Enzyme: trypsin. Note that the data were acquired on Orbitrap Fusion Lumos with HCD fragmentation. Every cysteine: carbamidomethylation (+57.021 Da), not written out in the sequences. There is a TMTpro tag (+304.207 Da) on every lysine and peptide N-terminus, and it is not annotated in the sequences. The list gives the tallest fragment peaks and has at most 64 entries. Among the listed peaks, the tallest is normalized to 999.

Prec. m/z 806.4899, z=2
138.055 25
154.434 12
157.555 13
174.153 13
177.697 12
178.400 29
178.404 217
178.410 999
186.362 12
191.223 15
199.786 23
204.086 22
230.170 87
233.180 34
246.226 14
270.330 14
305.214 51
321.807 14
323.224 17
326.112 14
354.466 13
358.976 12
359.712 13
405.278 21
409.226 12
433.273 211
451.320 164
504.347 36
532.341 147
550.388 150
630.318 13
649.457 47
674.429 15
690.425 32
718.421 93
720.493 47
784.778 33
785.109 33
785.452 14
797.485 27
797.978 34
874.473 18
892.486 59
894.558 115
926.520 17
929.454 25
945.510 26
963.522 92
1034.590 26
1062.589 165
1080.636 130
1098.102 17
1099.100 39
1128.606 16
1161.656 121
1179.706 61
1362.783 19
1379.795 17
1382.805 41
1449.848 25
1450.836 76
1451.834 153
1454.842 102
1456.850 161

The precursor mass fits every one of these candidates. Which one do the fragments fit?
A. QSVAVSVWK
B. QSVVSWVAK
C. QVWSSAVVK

QVWSSAVVK, listed as C.

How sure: confident
Annotated peaks: 451.320 = y1 +K; 550.388 = y2 +V; 649.457 = y3 +V; 720.493 = y4 +A; 894.558 = y6 +SS; 1080.636 = y7 +W; 1179.706 = y8 +V; 433.273 = b1 +Q; 532.341 = b2 +V; 718.421 = b3 +W; 892.486 = b5 +SS; 963.522 = b6 +A; 1062.589 = b7 +V; 1161.656 = b8 +V; 874.473 = b5-H2O; 945.510 = b6-H2O; 405.278 = a1; 504.347 = a2; 690.425 = a3; 1034.590 = a7; 797.485 = parent-H2O^2; 797.978 = parent-NH3^2; 305.214 = whole tag